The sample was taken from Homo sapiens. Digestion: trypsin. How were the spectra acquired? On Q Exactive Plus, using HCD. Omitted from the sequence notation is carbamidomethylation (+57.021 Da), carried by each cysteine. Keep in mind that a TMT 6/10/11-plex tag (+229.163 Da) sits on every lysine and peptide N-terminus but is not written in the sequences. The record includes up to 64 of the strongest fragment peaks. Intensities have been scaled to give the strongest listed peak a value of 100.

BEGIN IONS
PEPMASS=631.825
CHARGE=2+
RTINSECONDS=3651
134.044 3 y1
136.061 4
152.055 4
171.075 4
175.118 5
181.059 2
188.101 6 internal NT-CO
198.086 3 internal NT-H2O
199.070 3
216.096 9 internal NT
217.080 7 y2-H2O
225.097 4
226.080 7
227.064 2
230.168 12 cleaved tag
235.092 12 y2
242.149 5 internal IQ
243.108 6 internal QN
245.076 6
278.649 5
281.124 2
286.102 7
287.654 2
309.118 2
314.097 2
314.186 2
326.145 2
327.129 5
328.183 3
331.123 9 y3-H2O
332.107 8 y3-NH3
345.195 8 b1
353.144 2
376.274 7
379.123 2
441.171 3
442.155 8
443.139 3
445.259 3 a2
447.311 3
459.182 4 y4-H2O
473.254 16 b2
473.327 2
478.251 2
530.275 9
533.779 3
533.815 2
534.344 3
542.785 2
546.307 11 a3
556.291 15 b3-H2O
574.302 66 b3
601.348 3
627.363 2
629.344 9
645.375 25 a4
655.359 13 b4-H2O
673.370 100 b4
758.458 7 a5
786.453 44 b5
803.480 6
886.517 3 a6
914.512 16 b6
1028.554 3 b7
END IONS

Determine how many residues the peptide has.
9 residues long.

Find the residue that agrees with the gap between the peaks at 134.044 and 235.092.
The spacing of 101.048 matches threonine (T), whose residue mass is 101.048.

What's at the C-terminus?
D, that is, aspartate.

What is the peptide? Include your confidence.
* DQTVIQNTD (prob. 0.99)

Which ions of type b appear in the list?
b1, b2, b3, b4, b5, b6 and b7.

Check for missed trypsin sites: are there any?
There are none.

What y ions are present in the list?
y1 and y2.